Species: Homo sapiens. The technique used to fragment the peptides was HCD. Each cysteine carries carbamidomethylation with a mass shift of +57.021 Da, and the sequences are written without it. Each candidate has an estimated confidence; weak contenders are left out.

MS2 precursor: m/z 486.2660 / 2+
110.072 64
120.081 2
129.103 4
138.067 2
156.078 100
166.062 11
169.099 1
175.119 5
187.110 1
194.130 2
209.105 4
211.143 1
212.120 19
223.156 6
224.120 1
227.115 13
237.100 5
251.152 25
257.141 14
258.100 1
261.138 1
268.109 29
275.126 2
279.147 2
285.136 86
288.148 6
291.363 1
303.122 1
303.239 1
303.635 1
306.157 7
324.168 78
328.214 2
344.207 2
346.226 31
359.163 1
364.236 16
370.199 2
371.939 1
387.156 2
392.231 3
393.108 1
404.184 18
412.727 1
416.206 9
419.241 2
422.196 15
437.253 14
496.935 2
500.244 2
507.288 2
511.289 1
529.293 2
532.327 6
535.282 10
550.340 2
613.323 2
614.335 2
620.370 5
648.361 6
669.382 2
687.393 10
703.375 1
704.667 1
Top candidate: FHHLIPAH
P(correct): 0.99
Modifications: none
Precursor error: +3.8 ppm
Intensity explained: 75%
Cleavages seen: 7 of 7
Protein match: Endonuclease/exonuclease/phosphatase family domain-containing protein 1 (EEPD1, Q7L9B9)
Species: Homo sapiens
Stretches of unproven order: none
Interpreted peaks: y1 at 156.078 | y2 at 227.115 | y3 at 324.168 | y4 at 437.253 | y5 at 550.340 | y6 at 687.393 | y6++ at 344.207 | y7++ at 412.727 | b2 at 285.136 | b3 at 422.196 | b4 at 535.282 | b5 at 648.361 | y1-H2O at 138.067 | y2-H2O at 209.105 | y3-H2O at 306.157 | y4-H2O at 419.241 | b3-H2O at 404.184 | a2 at 257.141 | a4 at 507.288 | a5 at 620.370 | internal-PA at 169.099 | internal-IP at 211.143 | internal-HL-CO at 223.156 | internal-HL at 251.152 | internal-HH at 275.126 | internal-HLI at 364.236 | immonium H at 110.072 | immonium F at 120.081